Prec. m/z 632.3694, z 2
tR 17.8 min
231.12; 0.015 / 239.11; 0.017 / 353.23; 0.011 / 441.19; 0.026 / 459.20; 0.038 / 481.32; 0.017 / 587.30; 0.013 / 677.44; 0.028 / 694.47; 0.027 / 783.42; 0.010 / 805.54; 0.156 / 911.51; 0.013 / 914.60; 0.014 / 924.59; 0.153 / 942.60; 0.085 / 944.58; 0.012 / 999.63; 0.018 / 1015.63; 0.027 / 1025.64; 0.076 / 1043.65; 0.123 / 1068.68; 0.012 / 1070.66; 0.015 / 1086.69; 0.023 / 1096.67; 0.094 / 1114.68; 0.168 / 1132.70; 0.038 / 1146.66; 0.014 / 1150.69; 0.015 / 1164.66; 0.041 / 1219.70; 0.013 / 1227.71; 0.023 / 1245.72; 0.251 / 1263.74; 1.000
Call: VPRKPVKHTAM
ID confidence: firm
Mods: none; Calculated monoisotopic mass: 1262.7281 Da; Intensity explained: 82%; Taxon: Homo sapiens; Neutral mass: 1262.724 Da
Ions assigned: internal-HT (239.11), b3 (353.23), y4-H2O (441.19), y4 (459.20), b4 (481.32), y5 (587.30), b6 (677.44), y7 (783.42), b7 (805.54), y8 (911.51), a8 (914.60), b8-H2O (924.59), b8 (942.60), b9-H2O (1025.64), b9 (1043.65), a10 (1086.69), b10-H2O (1096.67), b10 (1114.68), y10-H2O (1146.66), y10 (1164.66), p (1263.74)

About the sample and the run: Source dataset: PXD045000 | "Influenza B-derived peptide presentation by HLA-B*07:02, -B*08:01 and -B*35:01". The sample comes from Homo sapiens. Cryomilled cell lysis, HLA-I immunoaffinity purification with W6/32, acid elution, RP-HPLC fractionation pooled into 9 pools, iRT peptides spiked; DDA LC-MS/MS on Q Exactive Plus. Sample conditions: strain: C1R.B*07:02; material: B-lymphoblastoid cells; genotype: transfected with HLA-B*07:02; treatment: uninfected; extract: HLA class I peptides immunopurified with W6/32 antibody; fraction: pool 6. Undigested sample; no protease applied.